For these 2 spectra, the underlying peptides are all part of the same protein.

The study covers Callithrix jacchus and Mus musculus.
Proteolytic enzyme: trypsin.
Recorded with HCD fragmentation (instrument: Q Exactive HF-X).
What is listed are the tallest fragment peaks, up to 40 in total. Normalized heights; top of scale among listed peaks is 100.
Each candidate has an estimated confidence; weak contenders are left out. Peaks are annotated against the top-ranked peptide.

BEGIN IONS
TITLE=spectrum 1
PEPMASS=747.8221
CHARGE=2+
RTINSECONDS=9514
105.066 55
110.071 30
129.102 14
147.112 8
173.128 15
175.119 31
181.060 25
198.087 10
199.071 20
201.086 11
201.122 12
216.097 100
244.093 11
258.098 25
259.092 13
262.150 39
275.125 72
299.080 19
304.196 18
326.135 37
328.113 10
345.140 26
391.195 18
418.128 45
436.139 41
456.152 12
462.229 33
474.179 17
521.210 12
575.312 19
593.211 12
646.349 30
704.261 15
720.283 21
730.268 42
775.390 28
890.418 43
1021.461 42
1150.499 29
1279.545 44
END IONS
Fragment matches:
- y1, 175.12
- b2-H2O, 198.09
- b2-NH3, 199.07
- internal EA, 201.09
- b2, 216.10
- internal EE, 259.09
- y2, 262.15
- b3-NH3, 328.11
- b3, 345.14
- y3, 391.20
- y4, 462.23
- b4, 474.18
- y5, 575.31
- y6, 646.35
- y7, 775.39
- y8, 890.42
- y9, 1021.46
- y10, 1150.50
- y11, 1279.55
Candidate: SQEEMDEALAESR - confident, 99%

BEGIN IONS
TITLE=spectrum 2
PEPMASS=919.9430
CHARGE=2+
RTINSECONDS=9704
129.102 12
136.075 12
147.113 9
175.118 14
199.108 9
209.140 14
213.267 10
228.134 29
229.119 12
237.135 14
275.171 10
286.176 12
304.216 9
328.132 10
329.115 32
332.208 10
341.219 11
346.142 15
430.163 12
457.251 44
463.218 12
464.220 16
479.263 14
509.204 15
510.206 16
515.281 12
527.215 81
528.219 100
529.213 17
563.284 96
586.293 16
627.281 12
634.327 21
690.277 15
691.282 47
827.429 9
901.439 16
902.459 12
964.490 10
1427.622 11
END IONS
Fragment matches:
- y1, 175.12
- b2, 228.13
- b3, 341.22
- y4, 457.25
- y5, 586.29
- y7, 827.43
- y8, 964.49
- y12, 1427.62
Candidate: INLANC[Carboxymethyl]TSHQIEPANR - confident, 99%

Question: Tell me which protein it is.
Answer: Anillin (ANLN, F7HYW3, Callithrix jacchus).

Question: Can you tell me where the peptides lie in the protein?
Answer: SQEEMDEALAESR (584-596), INLANCTSHQIEPANR (1034-1049).

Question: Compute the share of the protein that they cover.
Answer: Together they cover 29 out of 1126 residues (3%).